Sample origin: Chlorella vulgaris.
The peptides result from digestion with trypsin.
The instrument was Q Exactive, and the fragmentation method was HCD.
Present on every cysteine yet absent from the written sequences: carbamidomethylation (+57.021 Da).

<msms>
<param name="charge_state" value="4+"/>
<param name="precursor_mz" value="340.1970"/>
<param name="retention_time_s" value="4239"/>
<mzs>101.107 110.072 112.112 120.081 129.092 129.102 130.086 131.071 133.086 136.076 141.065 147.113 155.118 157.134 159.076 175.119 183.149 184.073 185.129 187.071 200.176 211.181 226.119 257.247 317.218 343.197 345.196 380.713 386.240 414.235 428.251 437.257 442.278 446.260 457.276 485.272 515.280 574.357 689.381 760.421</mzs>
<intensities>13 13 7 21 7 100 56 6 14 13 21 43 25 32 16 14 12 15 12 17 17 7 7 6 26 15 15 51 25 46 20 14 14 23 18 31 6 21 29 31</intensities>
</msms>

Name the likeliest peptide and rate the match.
KVDAALADKEGLK (0.99)

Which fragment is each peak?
{"y1": 147.113, "y3": 317.218, "y4": 446.260, "y5": 574.357, "y6": 689.381, "y6^2": 345.196, "y7": 760.421, "y7^2": 380.713, "y8^2": 437.257, "b3": 343.197, "b4": 414.235, "b5": 485.272, "y1-H2O": 129.102, "y1-NH3": 130.086, "y4-H2O": 428.251, "a1": 101.107, "a2": 200.176, "a4": 386.240, "a5": 457.276, "AL-CO internal": 157.134, "DA-CO internal": 159.076, "AL internal": 185.129, "DA internal": 187.071}

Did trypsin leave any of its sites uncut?
Total missed: 2 (after K1 and K9).

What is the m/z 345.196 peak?
Ion y6^2 is the peak at m/z 345.196: the last 6 residues (DKEGLK), charge 2+.

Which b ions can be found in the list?
b3, b4 and b5.